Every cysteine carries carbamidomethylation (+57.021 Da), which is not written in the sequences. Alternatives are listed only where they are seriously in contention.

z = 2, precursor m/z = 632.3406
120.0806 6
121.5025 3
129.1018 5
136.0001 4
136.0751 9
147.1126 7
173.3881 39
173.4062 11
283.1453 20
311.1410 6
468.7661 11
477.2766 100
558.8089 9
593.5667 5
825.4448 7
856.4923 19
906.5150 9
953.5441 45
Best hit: FYPPDREVLK (90%)
Molecular formula: C60H90N14O16; Precursor error: +0.6 ppm; Bonds covered: 4 of 9; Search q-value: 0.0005; Observed mass: 1262.667 Da
What each peak is:
147.11 y1
856.49 y7
953.54 y8
477.28 y8^2
558.81 y9^2
311.14 b2
129.10 y1-H2O
468.77 y8-NH3^2
283.15 a2
120.08 immonium F
136.08 immonium Y

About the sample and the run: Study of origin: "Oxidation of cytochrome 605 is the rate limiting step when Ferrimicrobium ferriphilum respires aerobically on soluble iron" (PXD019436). Sample species: Ferrimicrobium acidiphilum DSM 19497. Sample conditions: run type: fraction series; strain: DSM 19497; material: cells; fraction: basic reverse phase fraction 08. Protease used: trypsin. Which instrument and fragmentation? Orbitrap Fusion and HCD.